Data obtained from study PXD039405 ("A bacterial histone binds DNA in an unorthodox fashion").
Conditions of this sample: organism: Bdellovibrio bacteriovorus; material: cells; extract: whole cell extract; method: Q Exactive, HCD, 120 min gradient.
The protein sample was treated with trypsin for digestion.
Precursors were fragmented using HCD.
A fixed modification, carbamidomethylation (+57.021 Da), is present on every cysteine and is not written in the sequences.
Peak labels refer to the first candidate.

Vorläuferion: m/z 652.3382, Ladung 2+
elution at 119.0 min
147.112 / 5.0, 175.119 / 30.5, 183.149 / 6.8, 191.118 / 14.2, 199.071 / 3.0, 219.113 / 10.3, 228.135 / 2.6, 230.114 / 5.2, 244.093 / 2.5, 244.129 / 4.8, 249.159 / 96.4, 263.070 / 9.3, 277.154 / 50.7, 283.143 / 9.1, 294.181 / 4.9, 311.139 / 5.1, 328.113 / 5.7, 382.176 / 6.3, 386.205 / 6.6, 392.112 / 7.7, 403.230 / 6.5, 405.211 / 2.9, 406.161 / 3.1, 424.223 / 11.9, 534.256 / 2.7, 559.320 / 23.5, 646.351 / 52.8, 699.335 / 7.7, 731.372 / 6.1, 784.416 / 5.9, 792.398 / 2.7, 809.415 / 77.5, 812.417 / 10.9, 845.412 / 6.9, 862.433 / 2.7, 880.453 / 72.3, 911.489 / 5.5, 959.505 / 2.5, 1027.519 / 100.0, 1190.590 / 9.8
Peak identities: 175.119: y1 +R, 403.230: y3 +LD, 559.320: y5 +GV, 646.351: y6 +S, 809.415: y7 +Y, 405.211: y7++, 880.453: y8 +A, 1027.519: y9 +F, 1190.590: y10 +Y, 277.154: b2 +LY, 424.223: b3 +F, 386.205: y3-NH3, 249.159: a2, 191.118: FA-CO internal, 219.113: FA internal, 244.129: SGV internal, 283.143: YF-CO internal, 311.139: YF internal, 382.176: YFA internal
Candidates, best first:
1. LYFAYSGVLDR (prob. 99%)
Molecular formula: C62H90N14O17; Mass error: +0.8 ppm; Cleavages seen: 8 of 10; Protein: Gamma-glutamylcyclotransferase (B9G79_12025, A0A1Z3N9T7); Location: 22-32; Protein's organism: Bdellovibrio bacteriovorus; Measured neutral mass: 1302.662 Da; Stretches of unproven order: G7-V8, L9-D10